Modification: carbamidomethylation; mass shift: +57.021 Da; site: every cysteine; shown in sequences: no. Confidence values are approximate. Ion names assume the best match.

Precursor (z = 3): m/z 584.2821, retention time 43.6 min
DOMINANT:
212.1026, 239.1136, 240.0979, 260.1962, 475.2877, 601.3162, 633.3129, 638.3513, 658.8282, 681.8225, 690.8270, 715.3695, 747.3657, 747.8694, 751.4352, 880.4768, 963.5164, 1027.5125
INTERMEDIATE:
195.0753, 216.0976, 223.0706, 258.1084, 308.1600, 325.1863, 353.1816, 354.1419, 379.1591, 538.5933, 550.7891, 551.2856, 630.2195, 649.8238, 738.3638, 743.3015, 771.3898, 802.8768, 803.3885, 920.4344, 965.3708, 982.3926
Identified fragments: 216.0976: internal SQ | 239.1136: internal TH | 240.0979: b2-H2O | 258.1084: b2 | 260.1962: y2 | 353.1816: b3-H2O | 354.1419: internal DTH | 379.1591: internal YSQ | 475.2877: y4 | 601.3162: y10-CH4SO 2+ | 633.3129: y10 2+ | 638.3513: y5 | 658.8282: y11-CH4SO 2+ | 681.8225: y11-H2O 2+ | 690.8270: y11 2+ | 715.3695: y12-CH4SO 2+ | 738.3638: y12-H2O 2+ | 747.3657: y12 2+ | 747.8694: y12 2+ 13C | 751.4352: y6 | 880.4768: y7 | 963.5164: y8-CH4SO | 982.3926: b8-H2O | 1027.5125: y8
Peptide matches:
- EQLDTHM(ox)ELYSQLK - secure, 99%
Modified residues: oxidation on M7
Theoretical neutral mass: 1749.8244 Da
Precursor mass error: +0.1 ppm
Bonds covered: 9 of 13
Protein's organism: Homo sapiens
Residues whose order the peaks leave open: E1-Q2, T5-H6, S11-Q12, L13-K14

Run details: Organism: Homo sapiens. Sample details: material: exosomes (extracellular vesicles) from AML blasts; clinical group: acute myeloid leukemia; method: LC-MS/MS, Q Exactive. Cleaved with trypsin. Tandem mass spectra were obtained by HCD.